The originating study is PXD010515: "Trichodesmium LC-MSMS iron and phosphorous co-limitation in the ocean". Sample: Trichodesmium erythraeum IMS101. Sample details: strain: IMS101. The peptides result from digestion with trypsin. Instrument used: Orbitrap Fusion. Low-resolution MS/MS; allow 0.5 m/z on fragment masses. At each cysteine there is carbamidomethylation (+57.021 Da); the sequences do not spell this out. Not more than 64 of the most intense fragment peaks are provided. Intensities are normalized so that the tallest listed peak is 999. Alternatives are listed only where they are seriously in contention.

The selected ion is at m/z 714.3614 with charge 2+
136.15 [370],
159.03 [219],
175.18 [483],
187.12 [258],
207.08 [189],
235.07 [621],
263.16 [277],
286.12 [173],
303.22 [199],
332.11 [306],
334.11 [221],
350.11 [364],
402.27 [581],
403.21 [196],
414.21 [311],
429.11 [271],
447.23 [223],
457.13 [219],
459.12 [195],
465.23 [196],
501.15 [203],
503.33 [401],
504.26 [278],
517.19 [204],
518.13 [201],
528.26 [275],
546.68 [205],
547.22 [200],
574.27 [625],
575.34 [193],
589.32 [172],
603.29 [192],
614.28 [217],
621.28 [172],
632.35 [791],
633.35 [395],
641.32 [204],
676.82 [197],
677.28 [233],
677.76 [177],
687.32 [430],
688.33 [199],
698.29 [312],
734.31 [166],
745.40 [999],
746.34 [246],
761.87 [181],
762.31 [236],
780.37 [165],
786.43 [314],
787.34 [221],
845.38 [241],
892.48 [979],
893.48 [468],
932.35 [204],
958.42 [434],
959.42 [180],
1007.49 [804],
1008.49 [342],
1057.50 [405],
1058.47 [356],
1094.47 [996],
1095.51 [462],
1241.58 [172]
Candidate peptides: {"ADFSDFLETVKR": 0.99}
PTMs: none
Molecular formula: C64H98N16O21
Monoisotopic mass: 1426.7092 Da
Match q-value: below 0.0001
From protein: 5-methyltetrahydropteroyltriglutamate--homocysteine methyltransferase (metE, Q117R7)
Position in protein: 131-142
Species: Trichodesmium erythraeum
Order not shown by the fragments: A1-D2
Interpreted peaks: 159.03: a2, 175.18: y1, 187.12: b2, 286.12: y2-NH3, 303.22: y2, 334.11: b3, 402.27: y3, 447.23: y7++, 503.33: y4, 614.28: y5-H2O, 621.28: y10++, 632.35: y5, 633.35: y5 M+1, 745.40: y6, 746.34: y6 M+1, 892.48: y7, 893.48: y7 M+1, 1007.49: y8, 1008.49: y8 M+1, 1094.47: y9, 1095.51: y9 M+1, 1241.58: y10